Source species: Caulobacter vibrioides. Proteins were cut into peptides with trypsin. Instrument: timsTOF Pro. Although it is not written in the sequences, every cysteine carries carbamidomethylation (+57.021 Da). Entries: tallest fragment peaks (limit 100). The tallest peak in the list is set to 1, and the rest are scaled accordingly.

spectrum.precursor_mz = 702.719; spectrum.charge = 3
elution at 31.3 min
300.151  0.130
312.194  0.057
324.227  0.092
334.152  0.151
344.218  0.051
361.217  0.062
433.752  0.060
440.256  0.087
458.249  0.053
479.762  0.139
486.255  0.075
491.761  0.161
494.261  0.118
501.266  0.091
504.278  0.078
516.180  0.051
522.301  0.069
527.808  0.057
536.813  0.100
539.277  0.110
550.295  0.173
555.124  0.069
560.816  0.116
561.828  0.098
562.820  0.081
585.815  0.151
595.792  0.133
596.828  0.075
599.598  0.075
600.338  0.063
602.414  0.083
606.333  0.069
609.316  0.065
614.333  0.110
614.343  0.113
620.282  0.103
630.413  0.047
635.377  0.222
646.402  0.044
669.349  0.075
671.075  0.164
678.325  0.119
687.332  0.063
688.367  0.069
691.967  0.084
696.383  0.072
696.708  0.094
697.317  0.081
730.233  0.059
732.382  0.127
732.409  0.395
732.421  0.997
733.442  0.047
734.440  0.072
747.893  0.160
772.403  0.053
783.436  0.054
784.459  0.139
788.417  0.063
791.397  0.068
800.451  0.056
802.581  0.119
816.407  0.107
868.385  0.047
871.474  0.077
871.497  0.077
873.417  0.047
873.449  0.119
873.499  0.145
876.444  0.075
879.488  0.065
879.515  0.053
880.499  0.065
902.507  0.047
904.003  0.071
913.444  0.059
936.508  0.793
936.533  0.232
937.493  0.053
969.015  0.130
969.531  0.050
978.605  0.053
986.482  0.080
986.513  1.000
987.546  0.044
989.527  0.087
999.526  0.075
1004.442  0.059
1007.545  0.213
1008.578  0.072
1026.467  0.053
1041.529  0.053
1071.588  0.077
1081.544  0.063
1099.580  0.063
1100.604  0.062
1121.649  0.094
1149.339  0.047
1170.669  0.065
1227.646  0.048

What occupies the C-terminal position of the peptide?
Lysine, symbol K.

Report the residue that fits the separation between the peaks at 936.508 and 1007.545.
The interval measures 71.037 and matches alanine (A), residue mass 71.037.

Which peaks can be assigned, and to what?
mz,ion
635.377,y5
732.421,y6
879.488,y7
440.256,y7 2+
936.508,y8
1007.545,y9
504.278,y9 2+
560.816,y10 2+
904.003,y17 2+
300.151,b3
486.255,b5
614.343,b6
816.407,b8
873.417,b9
986.513,b10
1099.580,b11
550.295,b11 2+
585.815,b12 2+
1227.646,b13
614.333,b13 2+
989.527,y9-H2O
1071.588,a11
696.708,parent-H2O 3+
324.227,int. PLI
880.499,y7 iso1

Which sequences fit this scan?
GLESVKDSGLLAGFPLIDFK
Conf.: 0.99

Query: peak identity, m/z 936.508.
m/z 936.508 = y8; the last 8 residues (GFPLIDFK), charge 1+.